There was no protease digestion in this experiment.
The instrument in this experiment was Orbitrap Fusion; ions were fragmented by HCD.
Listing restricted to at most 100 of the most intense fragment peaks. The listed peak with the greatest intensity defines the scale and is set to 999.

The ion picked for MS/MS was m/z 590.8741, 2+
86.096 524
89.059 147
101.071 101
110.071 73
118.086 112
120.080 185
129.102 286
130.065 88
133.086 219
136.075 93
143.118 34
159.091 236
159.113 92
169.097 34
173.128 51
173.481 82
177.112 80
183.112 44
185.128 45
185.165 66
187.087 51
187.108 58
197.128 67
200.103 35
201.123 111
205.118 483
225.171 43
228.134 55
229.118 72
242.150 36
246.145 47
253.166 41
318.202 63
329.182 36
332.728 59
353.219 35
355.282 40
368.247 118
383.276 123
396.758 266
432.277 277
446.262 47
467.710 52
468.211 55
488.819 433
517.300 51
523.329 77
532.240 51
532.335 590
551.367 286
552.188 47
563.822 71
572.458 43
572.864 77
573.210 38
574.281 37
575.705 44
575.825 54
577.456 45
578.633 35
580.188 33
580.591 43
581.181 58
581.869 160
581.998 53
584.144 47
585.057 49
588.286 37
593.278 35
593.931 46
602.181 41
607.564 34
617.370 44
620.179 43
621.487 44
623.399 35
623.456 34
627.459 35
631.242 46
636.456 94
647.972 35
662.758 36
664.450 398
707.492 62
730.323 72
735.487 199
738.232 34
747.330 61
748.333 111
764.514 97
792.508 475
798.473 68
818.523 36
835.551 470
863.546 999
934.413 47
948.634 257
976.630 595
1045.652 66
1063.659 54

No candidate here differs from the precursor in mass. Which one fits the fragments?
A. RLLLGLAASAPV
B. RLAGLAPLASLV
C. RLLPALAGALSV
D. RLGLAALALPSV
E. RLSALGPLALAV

C. Compare the matched b and y ions: 5 for A, 8 for B, 20 for C, 6 for D and 3 for E.

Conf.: very high, 99%
Ions assigned: immonium L/I 86.10, y1 118.09, int(PA) 169.10, int(LS-CO) 173.13, int(LS-H2O) 183.11, int(AL) 185.13, y2-H2O 187.11, int(AGA) 200.10, int(LS) 201.12, y2 205.12, int(LAG) 242.15, b2-NH3 253.17, y3 318.20, int(GALS) 329.18, b6++ 332.73, int(PALA) 353.22, a3 355.28, b7++ 368.25, b3 383.28, b8++ 396.76, b9++ 432.28, y5 446.26, b10++ 488.82, y6 517.30, b11-H2O++ 523.33, b11++ 532.34, b5 551.37, precursor-H2O++ 581.87, a6 636.46, b6 664.45, a7 707.49, b7 735.49, a8 764.51, b8 792.51, y9 798.47, a9 835.55, b9 863.55, a10 948.63, b10 976.63, b11-H2O 1045.65, b11 1063.66